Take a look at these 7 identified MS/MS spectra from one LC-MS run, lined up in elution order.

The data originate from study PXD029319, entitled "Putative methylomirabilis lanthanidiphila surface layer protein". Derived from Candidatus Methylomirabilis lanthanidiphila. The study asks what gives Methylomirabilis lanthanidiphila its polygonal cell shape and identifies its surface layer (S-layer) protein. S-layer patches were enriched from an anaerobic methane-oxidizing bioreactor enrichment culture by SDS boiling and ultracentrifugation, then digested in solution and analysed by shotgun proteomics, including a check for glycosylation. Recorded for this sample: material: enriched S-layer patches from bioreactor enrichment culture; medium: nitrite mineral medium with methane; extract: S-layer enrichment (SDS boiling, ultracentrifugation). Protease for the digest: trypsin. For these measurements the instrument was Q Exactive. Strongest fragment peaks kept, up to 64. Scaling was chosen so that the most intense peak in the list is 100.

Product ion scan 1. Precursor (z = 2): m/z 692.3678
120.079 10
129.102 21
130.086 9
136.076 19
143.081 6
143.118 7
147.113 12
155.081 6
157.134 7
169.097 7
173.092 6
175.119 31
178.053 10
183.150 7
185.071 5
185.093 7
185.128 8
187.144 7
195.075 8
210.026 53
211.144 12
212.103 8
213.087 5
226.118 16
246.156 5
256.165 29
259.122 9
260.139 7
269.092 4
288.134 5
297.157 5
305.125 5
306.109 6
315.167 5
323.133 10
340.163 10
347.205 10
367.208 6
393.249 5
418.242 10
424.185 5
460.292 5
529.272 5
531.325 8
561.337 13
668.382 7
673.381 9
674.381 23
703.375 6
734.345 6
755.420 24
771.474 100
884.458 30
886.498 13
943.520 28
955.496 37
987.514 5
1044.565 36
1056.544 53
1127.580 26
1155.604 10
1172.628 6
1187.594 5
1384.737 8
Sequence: NPQTGDPITITAR (very strong, 99%)
Annotation: y1 (175.119) | b2-NH3 (195.075) | b2 (212.103) | y2 (246.156) | b3-NH3 (323.133) | b3 (340.163) | y3 (347.205) | b4-NH3 (424.185) | y4 (460.292) | y5 (561.337) | y7 (771.474) | y8 (886.498) | y9 (943.520) | y10 (1044.565) | y11-NH3 (1155.604) | y11 (1172.628)

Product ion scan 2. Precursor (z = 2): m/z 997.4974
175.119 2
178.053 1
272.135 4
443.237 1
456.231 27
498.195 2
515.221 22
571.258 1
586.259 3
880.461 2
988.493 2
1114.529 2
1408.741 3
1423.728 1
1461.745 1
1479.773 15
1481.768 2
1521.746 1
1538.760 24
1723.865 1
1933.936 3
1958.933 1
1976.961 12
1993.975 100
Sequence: RDQDAPIGFNPVLDHSGR (strong, 90%)
Annotation: y1 (175.119) | b2 (272.135) | y4 (456.231) | b4-NH3 (498.195) | b4 (515.221) | y5 (571.258) | b5 (586.259) | y8 (880.461) | precursor-H2O++ (988.493) | b10 (1114.529) | y13 (1408.741) | b13 (1423.728) | y14 (1479.773) | b14-NH3 (1521.746) | b14 (1538.760) | precursor (1993.975)

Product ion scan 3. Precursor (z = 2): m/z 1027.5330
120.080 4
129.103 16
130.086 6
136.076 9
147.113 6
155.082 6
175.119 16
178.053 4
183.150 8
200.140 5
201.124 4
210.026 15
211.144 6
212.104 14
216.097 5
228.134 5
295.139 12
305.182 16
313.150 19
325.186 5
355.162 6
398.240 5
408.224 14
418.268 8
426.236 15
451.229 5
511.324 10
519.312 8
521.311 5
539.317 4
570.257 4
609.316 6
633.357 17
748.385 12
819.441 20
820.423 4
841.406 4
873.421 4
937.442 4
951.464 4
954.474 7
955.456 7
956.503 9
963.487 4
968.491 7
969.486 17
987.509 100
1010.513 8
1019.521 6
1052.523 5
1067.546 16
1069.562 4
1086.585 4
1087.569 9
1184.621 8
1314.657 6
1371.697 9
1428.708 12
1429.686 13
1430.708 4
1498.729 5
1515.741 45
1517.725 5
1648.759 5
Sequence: LPNTLSGGGGNVPAADNTLGTK (very strong, 99%)
Annotation: y1-H2O (129.103) | y1-NH3 (130.086) | y1 (147.113) | a2 (183.150) | int LS (201.124) | b2 (211.144) | int PN (212.104) | int NT (216.097) | int PNT-H2O (295.139) | y3 (305.182) | int PNT (313.150) | b3 (325.186) | int PAAD (355.162) | a4 (398.240) | b4-H2O (408.224) | y4 (418.268) | b4 (426.236) | a5 (511.324) | y5 (519.312) | b5-H2O (521.311) | b5 (539.317) | b6-NH3 (609.316) | y6 (633.357) | y7 (748.385) | y9-NH3 (873.421) | b11-NH3 (951.464) | b11 (968.491) | y10-H2O (969.486) | y10 (987.509) | b12 (1067.546) | y11-NH3 (1069.562) | y11 (1086.585) | y14 (1314.657) | y15 (1371.697) | y16 (1428.708) | y17-NH3 (1498.729) | y17 (1515.741) | b17-H2O (1517.725)

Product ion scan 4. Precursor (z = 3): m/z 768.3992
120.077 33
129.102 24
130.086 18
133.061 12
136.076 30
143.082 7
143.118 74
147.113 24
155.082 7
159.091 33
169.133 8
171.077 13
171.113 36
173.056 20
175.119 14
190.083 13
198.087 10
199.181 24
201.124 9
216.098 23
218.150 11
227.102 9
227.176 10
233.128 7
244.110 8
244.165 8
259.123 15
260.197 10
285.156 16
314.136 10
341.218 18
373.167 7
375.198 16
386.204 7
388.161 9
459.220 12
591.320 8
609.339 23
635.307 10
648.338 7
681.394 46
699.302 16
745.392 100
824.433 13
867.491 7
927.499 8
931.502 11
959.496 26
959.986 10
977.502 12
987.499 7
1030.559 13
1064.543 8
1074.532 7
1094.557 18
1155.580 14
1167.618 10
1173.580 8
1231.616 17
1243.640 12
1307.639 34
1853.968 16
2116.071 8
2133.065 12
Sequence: AVNTPESIFLHYSVPGPSM(ox)LK (very strong, 98%)
Annotation: y1-H2O (129.102) | y1-NH3 (130.086) | Imm-Y (136.076) | a2 (143.118) | y1 (147.113) | b2 (171.113) | y2 (260.197) | b3 (285.156) | int PES (314.136) | b4 (386.204) | int HYS (388.161) | y5 (591.320) | y6 (648.338) | y7-CH4SO (681.394) | y7 (745.392) | y9-CH4SO (867.491) | y10-CH4SO (1030.559) | y10 (1094.557) | y11-CH4SO (1167.618) | y11 (1231.616) | y19 (2133.065)

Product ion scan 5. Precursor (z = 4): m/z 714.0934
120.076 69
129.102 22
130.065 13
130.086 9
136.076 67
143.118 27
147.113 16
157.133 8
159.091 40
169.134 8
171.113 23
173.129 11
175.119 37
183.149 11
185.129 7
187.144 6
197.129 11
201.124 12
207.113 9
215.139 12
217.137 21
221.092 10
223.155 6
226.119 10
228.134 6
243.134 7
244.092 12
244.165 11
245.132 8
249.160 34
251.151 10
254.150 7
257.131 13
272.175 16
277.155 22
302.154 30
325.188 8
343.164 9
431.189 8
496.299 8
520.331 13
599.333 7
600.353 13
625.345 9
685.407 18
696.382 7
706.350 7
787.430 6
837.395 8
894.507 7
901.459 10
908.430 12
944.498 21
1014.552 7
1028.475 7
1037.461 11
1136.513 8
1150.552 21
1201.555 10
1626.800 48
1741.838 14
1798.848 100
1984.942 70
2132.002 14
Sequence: GLMLYGSFWGDGAERGPDFTAEALHR (strong, 90%)
Annotation: Imm-Y (136.076) | a2 (143.118) | int AL-CO (157.133) | Imm-W (159.091) | b2 (171.113) | y1 (175.119) | int AL (185.129) | int LM-CO (217.137) | int YG (221.092) | int LH-CO (223.155) | int DGA (244.092) | int LM (245.132) | int LY-CO (249.160) | int LH (251.151) | int LY (277.155) | b3 (302.154) | y4 (496.299) | y5 (625.345) | y6 (696.382) | y8 (944.498) | y15 (1626.800) | y16 (1741.838) | y17 (1798.848) | y18 (1984.942) | y19 (2132.002)

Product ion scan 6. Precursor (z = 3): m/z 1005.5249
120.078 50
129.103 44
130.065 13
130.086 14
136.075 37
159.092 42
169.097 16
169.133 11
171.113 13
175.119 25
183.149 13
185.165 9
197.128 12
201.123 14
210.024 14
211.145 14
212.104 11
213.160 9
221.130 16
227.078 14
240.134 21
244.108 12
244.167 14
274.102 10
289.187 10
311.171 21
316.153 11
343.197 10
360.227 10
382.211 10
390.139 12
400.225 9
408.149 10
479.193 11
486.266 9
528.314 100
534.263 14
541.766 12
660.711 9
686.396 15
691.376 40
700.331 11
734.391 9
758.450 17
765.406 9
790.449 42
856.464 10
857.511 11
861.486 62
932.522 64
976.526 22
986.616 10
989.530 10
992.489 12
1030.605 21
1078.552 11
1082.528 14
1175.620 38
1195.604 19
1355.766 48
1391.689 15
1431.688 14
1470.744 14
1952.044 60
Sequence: KLEDSLMGHAIISDLSEGWAAVYPAAAAK (strong, 90%)
Annotation: y1-H2O (129.103) | y1-NH3 (130.086) | Imm-Y (136.075) | Imm-W (159.092) | int PA (169.097) | int AV (171.113) | y2-NH3 (201.123) | int PAA (240.134) | int GW (244.108) | int SEG (274.102) | y3 (289.187) | int PAAA (311.171) | int DSL (316.153) | y4-NH3 (343.197) | y4 (360.227) | int PAAAA (382.211) | b4 (486.266) | y6 (528.314) | b10++ (541.766) | y7 (691.376) | y8 (790.449) | y9 (861.486) | y10 (932.522) | b10 (1082.528) | y12 (1175.620) | b11 (1195.604) | y14 (1391.689)

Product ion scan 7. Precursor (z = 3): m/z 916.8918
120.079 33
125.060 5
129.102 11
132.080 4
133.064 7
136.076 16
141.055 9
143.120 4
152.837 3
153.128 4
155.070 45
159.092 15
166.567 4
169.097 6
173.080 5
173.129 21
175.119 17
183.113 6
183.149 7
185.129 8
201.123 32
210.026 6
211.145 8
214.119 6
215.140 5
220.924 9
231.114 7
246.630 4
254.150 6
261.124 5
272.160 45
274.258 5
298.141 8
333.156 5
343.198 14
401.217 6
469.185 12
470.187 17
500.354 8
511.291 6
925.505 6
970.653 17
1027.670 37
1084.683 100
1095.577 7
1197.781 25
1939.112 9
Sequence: SIAAPAELPVGIFTALLGGPLFLVLLR (strong, 90%)
Annotation: Imm-F (120.079) | int AP (169.097) | a2 (173.129) | y1 (175.119) | b2-H2O (183.113) | int LP-CO (183.149) | int IA (185.129) | b2 (201.123) | int LP (211.145) | b3-H2O (254.150) | b3 (272.160) | int PAE (298.141) | b4 (343.198) | y4 (500.354) | b6 (511.291) | y8 (970.653) | y9 (1027.670) | y10 (1084.683) | y11 (1197.781)